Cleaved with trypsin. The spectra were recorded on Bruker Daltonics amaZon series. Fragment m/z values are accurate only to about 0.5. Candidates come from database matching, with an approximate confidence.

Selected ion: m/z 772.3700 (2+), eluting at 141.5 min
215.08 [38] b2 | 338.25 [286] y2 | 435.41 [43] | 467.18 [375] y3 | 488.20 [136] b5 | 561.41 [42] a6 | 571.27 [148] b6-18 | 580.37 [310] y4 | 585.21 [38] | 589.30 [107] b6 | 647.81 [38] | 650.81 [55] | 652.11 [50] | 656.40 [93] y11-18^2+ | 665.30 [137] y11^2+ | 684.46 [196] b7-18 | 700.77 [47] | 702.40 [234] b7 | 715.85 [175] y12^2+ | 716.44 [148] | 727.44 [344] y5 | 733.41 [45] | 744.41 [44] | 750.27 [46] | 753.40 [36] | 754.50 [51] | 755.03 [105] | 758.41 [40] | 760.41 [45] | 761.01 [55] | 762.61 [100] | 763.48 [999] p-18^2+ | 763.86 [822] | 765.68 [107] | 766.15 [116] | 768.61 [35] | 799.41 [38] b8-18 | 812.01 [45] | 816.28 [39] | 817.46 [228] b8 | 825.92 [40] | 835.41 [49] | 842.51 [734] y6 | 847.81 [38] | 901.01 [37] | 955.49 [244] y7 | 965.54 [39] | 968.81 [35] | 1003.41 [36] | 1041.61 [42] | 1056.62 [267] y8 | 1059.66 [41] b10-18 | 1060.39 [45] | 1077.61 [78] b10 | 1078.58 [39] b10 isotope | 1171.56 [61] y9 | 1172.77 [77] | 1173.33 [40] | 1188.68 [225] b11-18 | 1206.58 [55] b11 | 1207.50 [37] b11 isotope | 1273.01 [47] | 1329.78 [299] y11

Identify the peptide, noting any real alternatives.
ITGTDTIDFLEYR
Estimated confidence: almost certain